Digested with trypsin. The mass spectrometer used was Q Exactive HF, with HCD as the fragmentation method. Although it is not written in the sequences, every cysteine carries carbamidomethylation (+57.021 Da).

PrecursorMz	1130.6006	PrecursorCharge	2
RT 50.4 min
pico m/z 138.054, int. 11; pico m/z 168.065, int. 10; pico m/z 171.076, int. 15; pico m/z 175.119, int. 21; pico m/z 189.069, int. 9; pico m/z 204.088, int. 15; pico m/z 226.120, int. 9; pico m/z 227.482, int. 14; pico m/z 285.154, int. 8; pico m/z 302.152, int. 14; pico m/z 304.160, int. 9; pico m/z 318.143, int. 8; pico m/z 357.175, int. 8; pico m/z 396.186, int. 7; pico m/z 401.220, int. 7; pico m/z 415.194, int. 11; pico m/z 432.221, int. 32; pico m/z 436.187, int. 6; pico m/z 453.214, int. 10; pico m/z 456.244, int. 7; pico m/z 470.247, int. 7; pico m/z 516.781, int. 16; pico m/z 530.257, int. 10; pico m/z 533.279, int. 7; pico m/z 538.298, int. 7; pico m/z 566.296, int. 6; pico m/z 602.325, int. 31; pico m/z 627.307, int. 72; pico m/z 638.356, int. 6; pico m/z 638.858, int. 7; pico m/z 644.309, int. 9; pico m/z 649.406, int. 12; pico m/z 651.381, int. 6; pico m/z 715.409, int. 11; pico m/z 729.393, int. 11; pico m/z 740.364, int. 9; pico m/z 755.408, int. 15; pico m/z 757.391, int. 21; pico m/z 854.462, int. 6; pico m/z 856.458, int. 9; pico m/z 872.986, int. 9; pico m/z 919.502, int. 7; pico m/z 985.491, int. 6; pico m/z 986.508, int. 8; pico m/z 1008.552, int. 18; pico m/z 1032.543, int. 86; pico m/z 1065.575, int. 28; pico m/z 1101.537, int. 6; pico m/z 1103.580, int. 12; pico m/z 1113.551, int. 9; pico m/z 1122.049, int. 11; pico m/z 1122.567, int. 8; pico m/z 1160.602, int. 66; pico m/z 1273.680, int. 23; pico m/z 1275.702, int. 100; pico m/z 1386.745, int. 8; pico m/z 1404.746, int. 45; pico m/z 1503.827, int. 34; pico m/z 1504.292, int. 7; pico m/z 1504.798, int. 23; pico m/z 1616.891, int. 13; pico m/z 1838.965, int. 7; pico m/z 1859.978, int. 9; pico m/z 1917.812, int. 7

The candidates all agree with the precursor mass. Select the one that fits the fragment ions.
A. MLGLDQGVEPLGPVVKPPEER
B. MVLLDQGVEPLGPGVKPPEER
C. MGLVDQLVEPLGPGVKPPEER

(C)
Matching b and y ions: 8 for A, 16 for B and 23 for C.

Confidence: confident
Ions assigned:
y1 175.119
y2 304.160
y4 530.257
y5 627.307
y6 755.408
y7 854.462
y9 1008.552
y10 1065.575
y10++ 533.279
y12 1275.702
y12++ 638.356
y13 1404.746
y14 1503.827
y15 1616.891
y16++ 872.986
y17 1859.978
b2 189.069
b3 302.152
b4 401.220
b6 644.309
b7 757.391
b8 856.458
b9 985.491
y3-H2O 415.194
y13-H2O 1386.745
b7-NH3 740.364
a7 729.393
int(DQL) 357.175
int(LVDQ) 456.244
y12++ isotope 638.858